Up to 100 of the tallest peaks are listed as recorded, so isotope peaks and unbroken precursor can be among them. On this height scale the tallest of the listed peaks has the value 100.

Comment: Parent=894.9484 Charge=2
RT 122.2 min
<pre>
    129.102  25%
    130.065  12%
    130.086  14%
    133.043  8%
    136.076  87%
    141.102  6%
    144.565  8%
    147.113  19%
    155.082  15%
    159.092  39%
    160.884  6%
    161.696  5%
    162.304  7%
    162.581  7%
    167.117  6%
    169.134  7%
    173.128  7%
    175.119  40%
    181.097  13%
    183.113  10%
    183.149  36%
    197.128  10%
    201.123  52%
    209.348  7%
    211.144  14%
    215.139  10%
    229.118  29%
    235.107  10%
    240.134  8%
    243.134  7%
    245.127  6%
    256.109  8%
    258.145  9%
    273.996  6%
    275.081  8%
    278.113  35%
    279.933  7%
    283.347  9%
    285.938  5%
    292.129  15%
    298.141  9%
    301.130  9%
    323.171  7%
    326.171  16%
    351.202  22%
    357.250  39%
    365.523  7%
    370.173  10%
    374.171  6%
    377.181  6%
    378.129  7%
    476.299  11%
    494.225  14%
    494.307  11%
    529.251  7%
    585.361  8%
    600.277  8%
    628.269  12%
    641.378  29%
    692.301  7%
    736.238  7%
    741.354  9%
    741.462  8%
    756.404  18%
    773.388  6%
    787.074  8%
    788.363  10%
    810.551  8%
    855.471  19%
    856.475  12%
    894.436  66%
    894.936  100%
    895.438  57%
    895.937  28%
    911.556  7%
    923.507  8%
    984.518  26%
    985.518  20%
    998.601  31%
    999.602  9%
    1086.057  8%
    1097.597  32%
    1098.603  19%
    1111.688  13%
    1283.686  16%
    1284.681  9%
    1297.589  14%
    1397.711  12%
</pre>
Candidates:
#1 EVYNWLEVDFHPLK (99%)
Error: -3.4 ppm
Matched intensity: 47%
Backbone bonds with an ion: 11 of 13
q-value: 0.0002
Species: Dicentrarchus labrax
Observed mass: 1787.882 Da
Residues whose order the peaks leave open: E1-V2, P12-L13
Peaks accounted for: 129.102 is y1-18; 130.086 is y1-17; 136.076 is imm(Y); 147.113 is y1; 159.092 is imm(W); 183.149 is internal PL-28; 201.123 is a2; 211.144 is internal PL; 215.139 is internal LE-28; 229.118 is b2; 243.134 is internal LE; 278.113 is internal YN; 301.130 is internal NW; 357.250 is y3; 374.171 is b3-18; 377.181 is internal VYN; 476.299 is y4-18; 494.307 is y4; 641.378 is y5; 692.301 is b5; 756.404 is y6; 788.363 is b6-17; 855.471 is y7; 856.475 is y7 iso1; 984.518 is y8; 985.518 is y8 iso1; 1097.597 is y9; 1098.603 is y9 iso1; 1283.686 is y10; 1284.681 is y10 iso1; 1397.711 is y11

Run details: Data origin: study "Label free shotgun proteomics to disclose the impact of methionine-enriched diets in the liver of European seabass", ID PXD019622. Sample from Dicentrarchus labrax. The sample: material: liver; time: 85 days of feeding. The protease used was trypsin. The instrument used was Q Exactive.